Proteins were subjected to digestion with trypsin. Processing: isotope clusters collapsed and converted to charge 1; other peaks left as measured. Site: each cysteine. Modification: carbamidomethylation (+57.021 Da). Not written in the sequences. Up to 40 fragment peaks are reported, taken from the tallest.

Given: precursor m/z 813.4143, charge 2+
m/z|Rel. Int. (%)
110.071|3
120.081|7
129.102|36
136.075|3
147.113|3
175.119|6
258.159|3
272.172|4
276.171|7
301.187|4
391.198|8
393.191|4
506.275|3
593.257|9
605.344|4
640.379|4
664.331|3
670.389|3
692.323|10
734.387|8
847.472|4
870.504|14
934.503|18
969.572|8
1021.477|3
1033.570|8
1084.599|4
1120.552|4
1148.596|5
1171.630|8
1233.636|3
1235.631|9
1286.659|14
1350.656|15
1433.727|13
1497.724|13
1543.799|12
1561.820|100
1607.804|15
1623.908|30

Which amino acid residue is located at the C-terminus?
That is arginine (R).

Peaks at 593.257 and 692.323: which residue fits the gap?
The gap is 99.066, which matches valine (V), residue mass 99.068.

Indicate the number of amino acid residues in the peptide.
14 residues long.

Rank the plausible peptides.
KFDSDVSLEVIAM(+15.99)R (99%)

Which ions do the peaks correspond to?
mz,ion
120.081,imm(F)
175.119,y1
258.159,b2-H2O
276.171,b2
391.198,b3
393.191,y3
506.275,y4
593.257,b5
605.344,y5
664.331,a6
670.389,y6-CH4SO
692.323,b6
734.387,y6
847.472,y7
870.504,y8-CH4SO
934.503,y8
969.572,y9-CH4SO
1021.477,b9
1033.570,y9
1084.599,y10-CH4SO
1120.552,b10
1148.596,y10
1171.630,y11-CH4SO
1233.636,b11
1235.631,y11
1286.659,b12-H2O
1350.656,y12
1433.727,y13-CH4SO
1497.724,y13

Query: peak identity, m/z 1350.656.
Assignment for m/z 1350.656: y12, i.e. the last 12 residues (DSDVSLEVIAMR), charge 1+.

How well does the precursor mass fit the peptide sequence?
Error +0.6 ppm vs. calculated m/z 813.4138.